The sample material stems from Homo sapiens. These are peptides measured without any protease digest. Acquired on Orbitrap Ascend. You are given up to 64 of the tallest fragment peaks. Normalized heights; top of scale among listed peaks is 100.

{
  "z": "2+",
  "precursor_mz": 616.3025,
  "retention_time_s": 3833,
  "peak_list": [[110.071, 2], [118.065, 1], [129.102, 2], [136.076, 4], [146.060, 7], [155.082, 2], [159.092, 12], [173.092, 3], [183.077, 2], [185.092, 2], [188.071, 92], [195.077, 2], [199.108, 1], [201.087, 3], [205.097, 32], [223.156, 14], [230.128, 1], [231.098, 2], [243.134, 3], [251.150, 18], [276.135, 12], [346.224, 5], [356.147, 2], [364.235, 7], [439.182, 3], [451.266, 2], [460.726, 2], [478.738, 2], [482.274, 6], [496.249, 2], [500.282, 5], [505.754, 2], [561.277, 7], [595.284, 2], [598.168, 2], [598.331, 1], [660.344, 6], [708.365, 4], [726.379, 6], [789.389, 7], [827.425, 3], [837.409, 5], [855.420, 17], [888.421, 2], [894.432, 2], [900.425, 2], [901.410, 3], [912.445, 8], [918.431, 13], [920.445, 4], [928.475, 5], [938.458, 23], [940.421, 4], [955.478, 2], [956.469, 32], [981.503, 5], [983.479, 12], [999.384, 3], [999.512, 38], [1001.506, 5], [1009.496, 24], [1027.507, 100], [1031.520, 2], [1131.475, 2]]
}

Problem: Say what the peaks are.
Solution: y1 = 205.097, y2 = 276.135, y7 = 888.421, y8 = 1001.506, b2 = 231.098, b4 = 500.282, b6 = 726.379, b7 = 855.420, b8 = 956.469, b8^2+ = 478.738, b9 = 1027.507, b4-18 = 482.274, b6-18 = 708.365, b7-18 = 837.409, b8-18 = 938.458, b9-18 = 1009.496, a7 = 827.425, a8 = 928.475, a9 = 999.512, internal-TA-18 = 155.082, internal-TA = 173.092, internal-PEE = 356.147, W immonium = 159.092

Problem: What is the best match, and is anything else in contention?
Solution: ETIRPEETAW
Match probability: 99%
Close rivals: none close
Likely also present: EAIEEVKNGGW (2+), giving b2 = 201.087, y5 = 561.277, y6 = 660.344, y7 = 789.389, y8 = 918.431, y9 = 1031.520